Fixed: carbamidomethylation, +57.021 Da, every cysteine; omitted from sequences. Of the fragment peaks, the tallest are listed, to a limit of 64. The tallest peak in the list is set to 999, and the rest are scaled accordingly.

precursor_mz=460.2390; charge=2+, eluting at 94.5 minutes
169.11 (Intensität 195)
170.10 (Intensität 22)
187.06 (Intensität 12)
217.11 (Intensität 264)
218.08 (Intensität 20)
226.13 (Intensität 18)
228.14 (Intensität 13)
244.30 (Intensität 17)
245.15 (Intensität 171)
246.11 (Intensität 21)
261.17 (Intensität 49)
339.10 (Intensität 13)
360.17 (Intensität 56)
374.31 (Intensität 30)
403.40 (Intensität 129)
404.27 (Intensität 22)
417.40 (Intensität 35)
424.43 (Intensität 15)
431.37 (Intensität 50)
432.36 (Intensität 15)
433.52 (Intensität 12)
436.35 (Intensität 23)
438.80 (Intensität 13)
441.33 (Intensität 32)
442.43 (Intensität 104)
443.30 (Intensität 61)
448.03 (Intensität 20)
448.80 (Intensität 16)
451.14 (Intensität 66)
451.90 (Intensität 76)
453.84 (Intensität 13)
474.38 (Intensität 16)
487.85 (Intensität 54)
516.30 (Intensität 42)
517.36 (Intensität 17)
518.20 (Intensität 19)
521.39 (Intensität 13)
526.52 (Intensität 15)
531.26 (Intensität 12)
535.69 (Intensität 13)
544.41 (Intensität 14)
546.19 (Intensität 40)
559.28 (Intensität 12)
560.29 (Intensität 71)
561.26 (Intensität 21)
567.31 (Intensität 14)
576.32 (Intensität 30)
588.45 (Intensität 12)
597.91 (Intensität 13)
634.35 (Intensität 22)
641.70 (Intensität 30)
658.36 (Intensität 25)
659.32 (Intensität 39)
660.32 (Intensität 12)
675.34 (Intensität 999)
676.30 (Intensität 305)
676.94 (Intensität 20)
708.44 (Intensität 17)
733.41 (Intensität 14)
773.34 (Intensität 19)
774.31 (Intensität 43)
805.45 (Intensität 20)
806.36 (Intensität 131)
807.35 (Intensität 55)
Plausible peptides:
* LMDWLNK: firm
Calculated mass: 918.4633 Da
Mass error: +0.1 ppm
Explained intensity: 60%
Cleavages seen: 5 of 6
Measured neutral mass: 918.463 Da
Assignments: 217.11 -> a2 | 245.15 -> b2 | 261.17 -> y2 | 360.17 -> b3 | 374.31 -> y3 | 546.19 -> b4 | 560.29 -> y4 | 561.26 -> y4 M+1 | 658.36 -> y5-NH3 | 659.32 -> b5 | 660.32 -> b5 M+1 | 675.34 -> y5 | 676.30 -> y5 M+1 | 806.36 -> y6 | 807.35 -> y6 M+1

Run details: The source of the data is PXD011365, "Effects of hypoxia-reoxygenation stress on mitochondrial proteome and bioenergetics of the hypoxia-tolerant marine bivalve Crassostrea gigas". The sample is from Magallana gigas. Recorded for this sample: material: gill mitochondria; extract: phosphoprotein-enriched mitochondrial proteins. The sample was digested using trypsin. The experiment used CID for fragmentation. Fragments were measured at unit resolution, so match them within 0.5 m/z.